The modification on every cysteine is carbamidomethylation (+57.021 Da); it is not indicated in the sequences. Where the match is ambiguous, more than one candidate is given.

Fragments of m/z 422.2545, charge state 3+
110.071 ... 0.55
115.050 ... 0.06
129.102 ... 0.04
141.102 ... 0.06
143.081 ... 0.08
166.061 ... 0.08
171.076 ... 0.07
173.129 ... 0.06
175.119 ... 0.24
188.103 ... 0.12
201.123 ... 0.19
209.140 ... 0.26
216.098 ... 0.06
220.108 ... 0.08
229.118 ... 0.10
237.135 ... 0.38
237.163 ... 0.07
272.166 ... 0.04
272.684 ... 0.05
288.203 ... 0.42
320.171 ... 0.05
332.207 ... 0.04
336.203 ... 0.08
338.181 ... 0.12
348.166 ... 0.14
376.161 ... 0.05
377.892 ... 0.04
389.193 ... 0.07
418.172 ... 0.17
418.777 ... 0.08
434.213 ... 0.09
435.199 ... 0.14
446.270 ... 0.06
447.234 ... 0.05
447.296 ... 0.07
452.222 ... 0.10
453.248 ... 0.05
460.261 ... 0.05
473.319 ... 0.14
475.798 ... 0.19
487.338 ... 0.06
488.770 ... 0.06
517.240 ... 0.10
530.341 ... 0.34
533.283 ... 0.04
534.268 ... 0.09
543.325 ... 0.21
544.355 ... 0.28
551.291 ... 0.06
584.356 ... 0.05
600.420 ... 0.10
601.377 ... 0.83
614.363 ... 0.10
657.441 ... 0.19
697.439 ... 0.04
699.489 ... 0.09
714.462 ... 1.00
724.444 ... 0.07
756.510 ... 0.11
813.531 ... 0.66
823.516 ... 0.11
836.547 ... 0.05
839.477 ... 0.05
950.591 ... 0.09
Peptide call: NTVHVLAK[GG]LR - firm
PTMs: a diglycine remnant of ubiquitin on K8; Calculated mass: 1263.7412 Da; Share of listed intensity explained: 65%; Cleavages seen: 8 of 9; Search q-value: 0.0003; Protein's organism: Mus musculus; Neutral mass: 1263.742 Da; Order taken from the database: N1-T2
Fragment ions:
| m/z | ion |
|---|---|
| 714.462 | y5 |
| 601.377 | y4 |
| 813.531 | y6 |
| 110.071 | imm(H) |
| 288.203 | y2 |
| 237.135 | int(VH) |
| 530.341 | y3 |
| 209.140 | int(VH-CO) |
| 175.119 | y1 |
| 201.123 | int(TV) |
| 475.798 | y7++ |
| 435.199 | b4-NH3 |
| 338.181 | int(TVH) |
| 188.103 | a2 |
| 452.222 | b4 |
| 434.213 | b4-H2O |
| 950.591 | y7 |
| 534.268 | b5-NH3 |
| 336.203 | int(VHV) |
| 173.129 | int(TV-CO) |
| 551.291 | b5 |
| 216.098 | b2 |
| 320.171 | int(TVH-H2O) |
| 584.356 | y4-NH3 |
| 697.439 | y5-NH3 |
| 533.283 | b5-H2O |

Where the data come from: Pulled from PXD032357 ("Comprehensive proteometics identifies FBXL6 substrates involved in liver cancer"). The sample material stems from Mus musculus. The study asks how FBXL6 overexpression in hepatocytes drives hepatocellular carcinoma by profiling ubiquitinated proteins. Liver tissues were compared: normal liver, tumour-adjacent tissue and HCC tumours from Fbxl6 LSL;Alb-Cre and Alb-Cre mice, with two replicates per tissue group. The sample: material: liver tissue; health: tumour-adjacent tissue. Enzyme: trypsin. Tandem mass spectra were obtained on Orbitrap Fusion by means of HCD fragmentation.